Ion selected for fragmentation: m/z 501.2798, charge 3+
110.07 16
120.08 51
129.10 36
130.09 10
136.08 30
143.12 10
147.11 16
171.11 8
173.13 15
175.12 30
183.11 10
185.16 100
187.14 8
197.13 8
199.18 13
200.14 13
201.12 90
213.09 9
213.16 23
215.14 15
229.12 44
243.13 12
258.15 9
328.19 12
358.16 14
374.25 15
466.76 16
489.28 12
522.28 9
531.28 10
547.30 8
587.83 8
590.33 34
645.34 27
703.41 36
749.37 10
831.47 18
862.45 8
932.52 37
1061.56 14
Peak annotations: 185.16 = a2 | 201.12 = int(DL-CO) | 229.12 = int(DL) | 932.52 = y8 | 703.41 = y6 | 590.33 = y5 | 175.12 = y1 | 645.34 = y11++ | 213.16 = b2 | 831.47 = y7 | 466.76 = y8++ | 215.14 = int(LT) | 374.25 = y3 | 358.16 = int(DLE) | 1061.56 = y9 | 200.14 = int(AK) | 489.28 = y4 | 328.19 = b3 | 243.13 = int(LE) | 531.28 = y9++ | 522.28 = y9-H2O++ | 587.83 = y10++ | 197.13 = int(LT-H2O) | 187.14 = int(LT-CO)
Putative peptide: IVDLETQLTDAKR 99%
Molecular formula: C64H112N18O23; Error: +1.9 ppm; Bonds covered: 10 of 12; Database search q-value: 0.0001; Protein's organism: Giardia intestinalis; Measured neutral mass: 1500.818 Da; Order not shown by the fragments: I1-V2, A11-K12

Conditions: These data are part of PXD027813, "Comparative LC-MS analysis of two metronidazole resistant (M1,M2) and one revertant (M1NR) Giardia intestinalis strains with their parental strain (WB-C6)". Taxon: Giardia lamblia ATCC 50803. Proteomic comparison of two UV-mutagenesis-derived, in vitro selected metronidazole-resistant Giardia intestinalis lines (M1, M2) and a spontaneous sensitive revertant (M1NR) with their parental line WB-C6, to find changes underlying metronidazole resistance. Four replicates per line were grown without metronidazole; M1 was also grown with 20 µM metronidazole. Recorded for this sample: material: trophozoite cells; medium: TYI-S-33; strain: WB-C6; genotype: parental, metronidazole sensitive. Proteins were cut into peptides with trypsin. Mass spectrometer: Q Exactive Plus. Fragmentation method: HCD.